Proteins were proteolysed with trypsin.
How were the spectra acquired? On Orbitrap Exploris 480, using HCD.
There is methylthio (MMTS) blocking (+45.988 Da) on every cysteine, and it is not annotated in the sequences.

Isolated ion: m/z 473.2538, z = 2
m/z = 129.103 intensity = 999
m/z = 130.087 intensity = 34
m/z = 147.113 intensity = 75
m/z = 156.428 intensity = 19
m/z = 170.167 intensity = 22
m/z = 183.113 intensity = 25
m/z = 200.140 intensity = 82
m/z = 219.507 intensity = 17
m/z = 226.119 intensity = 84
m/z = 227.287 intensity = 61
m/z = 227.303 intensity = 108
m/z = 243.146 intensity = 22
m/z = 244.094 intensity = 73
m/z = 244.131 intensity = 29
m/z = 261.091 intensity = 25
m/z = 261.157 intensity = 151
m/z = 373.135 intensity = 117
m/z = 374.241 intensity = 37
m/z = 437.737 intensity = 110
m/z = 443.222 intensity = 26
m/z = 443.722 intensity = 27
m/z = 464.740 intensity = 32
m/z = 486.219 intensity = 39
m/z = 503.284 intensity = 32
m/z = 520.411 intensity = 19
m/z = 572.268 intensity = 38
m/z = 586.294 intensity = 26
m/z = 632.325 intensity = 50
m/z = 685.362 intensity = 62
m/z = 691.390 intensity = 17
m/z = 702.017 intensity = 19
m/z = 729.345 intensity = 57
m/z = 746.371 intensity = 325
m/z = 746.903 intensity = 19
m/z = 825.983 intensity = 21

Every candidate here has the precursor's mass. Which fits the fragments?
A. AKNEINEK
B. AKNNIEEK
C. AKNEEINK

Choice C, AKNEEINK. b and y ions that find a matching peak: 7 for A, 5 for B and 10 for C.

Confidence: near certain, 99%
Fragment annotation: {"147.113": "y(1)+ +K", "261.157": "y(2)+ +N", "374.241": "y(3)+ +I", "503.284": "y(4)+ +E", "632.325": "y(5)+ +E", "746.371": "y(6)+ +N", "437.737": "y(7)++ +K", "200.140": "b(2)+ +AK", "443.222": "b(4)+ +NE", "572.268": "b(5)+ +E", "129.103": "y(1)-H2O+", "130.087": "y(1)-NH3+", "243.146": "y(2)-H2O+", "244.131": "y(2)-NH3+", "729.345": "y(6)-NH3+", "183.113": "b(2)-NH3+", "464.740": "precursor-NH3++", "244.094": "internal NE", "373.135": "internal NEE", "486.219": "internal NEEI"}